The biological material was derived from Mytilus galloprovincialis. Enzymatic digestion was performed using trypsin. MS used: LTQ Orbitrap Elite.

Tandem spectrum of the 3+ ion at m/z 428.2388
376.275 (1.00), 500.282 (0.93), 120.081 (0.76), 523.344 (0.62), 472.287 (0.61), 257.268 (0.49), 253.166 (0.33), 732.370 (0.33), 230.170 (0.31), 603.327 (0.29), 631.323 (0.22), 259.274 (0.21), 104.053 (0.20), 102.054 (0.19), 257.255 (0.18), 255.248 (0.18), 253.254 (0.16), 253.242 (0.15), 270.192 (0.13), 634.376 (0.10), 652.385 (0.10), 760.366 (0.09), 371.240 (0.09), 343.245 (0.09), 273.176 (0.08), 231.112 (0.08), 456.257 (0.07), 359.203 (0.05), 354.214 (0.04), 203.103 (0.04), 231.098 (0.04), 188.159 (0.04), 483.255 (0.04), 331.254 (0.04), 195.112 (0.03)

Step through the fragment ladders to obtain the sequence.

The 3+ precursor at m/z 428.2388 corresponds to a neutral mass of 1281.695 Da.

Take water plus a proton (19.018) as the start and read the y series from the C-terminus:
y1 376.275: +357.257 = K(+229.16)
y2 523.344: +147.069 = F
y3 652.385: +129.041 = E
Last y ion to MH+: 630.32 = an unassigned stretch

b-ion series, N-terminus onward, starting at 1.007 (a proton):
b2 270.192: +269.185 = a mass that would fit L/I + R
b3 371.240: +101.048 = T
b4 500.282: +129.042 = E
b5 631.323: +131.041 = M
b6 760.366: +129.043 = E
From the final b ion to the whole peptide (MH+ minus water): 504.33 = a mass that would fit F + K(+229.16)

Combined: <gap 269.185>TEMEFK[TMT6plex]. These steps give only the mass of each gap.

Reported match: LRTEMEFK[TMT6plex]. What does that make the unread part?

269.185 Da is LR, whose residues add up to 269.185.
Calculated mass 1281.695 Da; observed 1281.695 Da.

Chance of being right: 99%
Matched peaks:
y1	376.275
y2	523.344
y3	652.385
b2	270.192
b3	371.240
b4	500.282
b5	631.323
b6	760.366
y3-H2O	634.376
b2-NH3	253.166
b3-NH3	354.214
b4-NH3	483.255
a3	343.245
a4	472.287
a5	603.327
a6	732.370
int(TE-CO)	203.103
int(TE)	231.098
immonium E	102.054
immonium M	104.053
immonium F	120.081
intact tag	230.170